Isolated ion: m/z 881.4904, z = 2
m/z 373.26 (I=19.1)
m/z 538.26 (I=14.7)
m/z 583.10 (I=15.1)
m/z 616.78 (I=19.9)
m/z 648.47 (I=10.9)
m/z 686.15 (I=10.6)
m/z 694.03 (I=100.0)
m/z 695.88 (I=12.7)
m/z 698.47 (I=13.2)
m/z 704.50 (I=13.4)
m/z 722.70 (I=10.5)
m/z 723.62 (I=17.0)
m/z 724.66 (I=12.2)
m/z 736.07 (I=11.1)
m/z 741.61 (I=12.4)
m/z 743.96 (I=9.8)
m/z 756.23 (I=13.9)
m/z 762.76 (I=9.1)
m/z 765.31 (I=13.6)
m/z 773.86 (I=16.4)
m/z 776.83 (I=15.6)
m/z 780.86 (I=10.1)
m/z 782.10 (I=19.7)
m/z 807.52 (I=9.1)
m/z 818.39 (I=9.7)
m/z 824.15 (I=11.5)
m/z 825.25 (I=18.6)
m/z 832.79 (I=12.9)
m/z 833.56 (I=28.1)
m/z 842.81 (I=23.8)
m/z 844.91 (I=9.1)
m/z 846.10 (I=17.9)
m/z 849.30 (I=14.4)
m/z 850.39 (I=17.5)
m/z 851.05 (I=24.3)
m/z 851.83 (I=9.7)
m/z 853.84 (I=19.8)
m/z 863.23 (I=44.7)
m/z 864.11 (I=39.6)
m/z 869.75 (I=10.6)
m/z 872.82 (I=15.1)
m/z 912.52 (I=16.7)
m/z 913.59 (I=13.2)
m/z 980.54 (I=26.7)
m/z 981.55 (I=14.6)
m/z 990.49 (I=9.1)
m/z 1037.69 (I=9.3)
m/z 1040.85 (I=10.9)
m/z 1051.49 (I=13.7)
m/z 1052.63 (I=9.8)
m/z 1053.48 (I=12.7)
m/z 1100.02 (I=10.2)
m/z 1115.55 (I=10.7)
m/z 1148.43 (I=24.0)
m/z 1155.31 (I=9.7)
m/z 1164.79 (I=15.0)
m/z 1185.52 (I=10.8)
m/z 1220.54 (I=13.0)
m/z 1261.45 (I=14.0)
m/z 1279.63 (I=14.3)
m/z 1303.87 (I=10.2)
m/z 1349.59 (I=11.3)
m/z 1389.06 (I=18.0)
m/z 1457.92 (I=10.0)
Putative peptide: VLSLANLAFEGTQISAK
Reliability: 99%
Mods: none
Precursor error: -0.6 ppm
Organism: Ceratopteris richardii
Neutral mass: 1760.966 Da
Assignments: 704.50 is y7, 833.56 is y8 +E, 980.54 is y9 +F, 1051.49 is y10 +A, 1164.79 is y11 +L, 583.10 is y11^2, 1349.59 is y13 +AN, 1115.55 is b11, 1457.92 is b14 +TQI, 912.52 is b9-17, 872.82 is precursor-18^2, 981.55 is y9 M+1, 1052.63 is y10 M+1

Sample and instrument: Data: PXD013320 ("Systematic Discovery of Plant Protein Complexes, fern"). Biological source: Ceratopteris richardii. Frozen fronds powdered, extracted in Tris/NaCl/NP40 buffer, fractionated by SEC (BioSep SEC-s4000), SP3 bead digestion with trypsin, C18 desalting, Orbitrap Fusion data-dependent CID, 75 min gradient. Sample details: run type: fraction series; material: frond extract; extract: native extract, size exclusion chromatography. Digestion: trypsin. Instrument for these spectra: Orbitrap Fusion. Expect fragment mass errors of up to 0.5 m/z.